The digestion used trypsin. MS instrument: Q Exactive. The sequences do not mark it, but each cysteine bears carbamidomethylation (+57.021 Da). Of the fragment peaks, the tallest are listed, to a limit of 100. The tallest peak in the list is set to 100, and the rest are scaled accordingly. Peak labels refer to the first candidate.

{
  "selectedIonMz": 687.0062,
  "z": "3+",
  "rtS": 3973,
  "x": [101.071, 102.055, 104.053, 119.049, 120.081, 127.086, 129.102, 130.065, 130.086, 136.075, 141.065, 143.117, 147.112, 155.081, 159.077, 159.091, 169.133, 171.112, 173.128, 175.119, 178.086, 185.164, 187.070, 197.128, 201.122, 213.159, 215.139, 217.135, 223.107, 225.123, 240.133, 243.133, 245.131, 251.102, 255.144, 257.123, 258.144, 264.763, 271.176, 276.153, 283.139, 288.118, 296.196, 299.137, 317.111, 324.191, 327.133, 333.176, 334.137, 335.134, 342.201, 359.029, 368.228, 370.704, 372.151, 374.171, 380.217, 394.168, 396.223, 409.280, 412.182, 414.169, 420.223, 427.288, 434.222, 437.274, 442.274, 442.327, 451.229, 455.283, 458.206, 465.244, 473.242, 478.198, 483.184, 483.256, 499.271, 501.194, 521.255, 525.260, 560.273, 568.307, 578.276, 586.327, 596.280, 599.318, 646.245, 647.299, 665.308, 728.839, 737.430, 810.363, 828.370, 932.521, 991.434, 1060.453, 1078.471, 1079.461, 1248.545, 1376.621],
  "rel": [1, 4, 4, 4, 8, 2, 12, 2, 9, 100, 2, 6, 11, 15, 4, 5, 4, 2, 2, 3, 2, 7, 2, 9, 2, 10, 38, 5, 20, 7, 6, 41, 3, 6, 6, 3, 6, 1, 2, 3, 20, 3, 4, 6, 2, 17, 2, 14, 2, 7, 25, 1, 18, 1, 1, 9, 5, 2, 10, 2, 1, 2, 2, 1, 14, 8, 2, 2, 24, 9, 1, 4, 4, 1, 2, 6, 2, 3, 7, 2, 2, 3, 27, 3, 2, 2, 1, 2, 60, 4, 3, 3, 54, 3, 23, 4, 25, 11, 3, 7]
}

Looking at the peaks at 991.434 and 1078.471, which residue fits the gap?
Observed difference: 87.037. Matching residue: serine (S). Residue mass: 87.032.

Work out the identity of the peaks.
y1 = 147.112, y2 = 276.153, y3 = 333.176, y4 = 434.222, y5 = 521.255, y6 = 578.276, y7 = 665.308, y8 = 828.370, y9 = 991.434, y10 = 1078.471, y11²⁺ = 596.280, y14 = 1376.621, b2 = 243.133, b3 = 342.201, b4 = 455.283, b5 = 586.327, y1-H2O = 129.102, y1-NH3 = 130.086, y2-H2O = 258.144, y7-H2O = 647.299, y8-H2O = 810.363, y10-H2O = 1060.453, b2-H2O = 225.123, b3-H2O = 324.191, b4-H2O = 437.274, a1 = 102.055, a2 = 215.139, a4 = 427.288, internal-PG-CO = 127.086, internal-TG-H2O = 141.065, internal-GL-CO = 143.117, internal-PG = 155.081, internal-TG = 159.077, internal-GL = 171.112, internal-LS-CO = 173.128, internal-LV-CO = 185.164, internal-GE = 187.070, internal-LS = 201.122, internal-LV = 213.159, internal-LM-CO = 217.135, internal-SY-CO = 223.107, internal-LM = 245.131, internal-SY = 251.102, internal-PGAG = 283.139, internal-TGE = 288.118, internal-YY-CO = 299.137, internal-YY = 327.133, internal-PGAGL = 396.223, internal-PGAGLS = 483.256, internal-SYYS = 501.194, imm(M) = 104.053, imm(Y) = 136.075

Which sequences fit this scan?
ELVLMPGAGLSYYSGSTGEK
Chance of being right: 99%
Could also be: -

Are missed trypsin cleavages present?
None.

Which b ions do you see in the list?
b2, b3, b4 and b5.

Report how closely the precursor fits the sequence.
Against the calculated m/z of 687.0066, the error is -0.6 ppm.

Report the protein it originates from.
Outer membrane protein beta-barrel domain-containing protein (HMPREF9195_00661, A0AA87TFW9, Treponema medium), residues 21 to 40.